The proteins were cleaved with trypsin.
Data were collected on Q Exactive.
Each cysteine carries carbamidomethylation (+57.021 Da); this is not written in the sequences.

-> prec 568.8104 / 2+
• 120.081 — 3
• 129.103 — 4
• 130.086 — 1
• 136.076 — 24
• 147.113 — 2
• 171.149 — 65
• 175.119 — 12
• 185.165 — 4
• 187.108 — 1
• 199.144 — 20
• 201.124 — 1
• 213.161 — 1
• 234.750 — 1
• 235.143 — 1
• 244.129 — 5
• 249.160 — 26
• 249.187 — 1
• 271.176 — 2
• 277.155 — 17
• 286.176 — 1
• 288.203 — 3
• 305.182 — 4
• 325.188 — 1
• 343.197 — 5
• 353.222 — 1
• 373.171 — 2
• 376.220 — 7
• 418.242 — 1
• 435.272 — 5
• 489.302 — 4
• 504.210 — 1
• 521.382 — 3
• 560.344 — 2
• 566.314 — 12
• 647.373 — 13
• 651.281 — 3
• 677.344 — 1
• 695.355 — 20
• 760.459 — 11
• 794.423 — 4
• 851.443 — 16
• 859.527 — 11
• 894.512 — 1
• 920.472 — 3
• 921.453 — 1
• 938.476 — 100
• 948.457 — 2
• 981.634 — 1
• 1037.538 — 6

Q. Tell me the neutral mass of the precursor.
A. 1135.606 Da. Working: subtract the proton mass 1.00728 from the m/z, then multiply by 2.

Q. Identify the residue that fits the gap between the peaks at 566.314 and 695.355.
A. The two peaks differ by 129.041; this matches glutamate (E), residue mass 129.043.

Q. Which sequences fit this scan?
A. {"VVSGVEMFLR": "very high"}

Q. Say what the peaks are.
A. 175.119 y_1, 288.203 y_2, 435.272 y_3, 566.314 y_4, 695.355 y_5, 794.423 y_6, 851.443 y_7, 938.476 y_8, 1037.538 y_9, 199.144 b_2, 286.176 b_3, 343.197 b_4, 271.176 y_2-NH3, 418.242 y_3-NH3, 677.344 y_5-H2O, 920.472 y_8-H2O, 921.453 y_8-NH3, 325.188 b_4-H2O, 171.149 a_2, 187.108 internal-VS, 244.129 internal-VSG, 373.171 internal-SGVE, 120.081 immonium F

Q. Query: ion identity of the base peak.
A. m/z 938.476 = y_8; the last 8 residues (SGVEMFLR), charge 1+.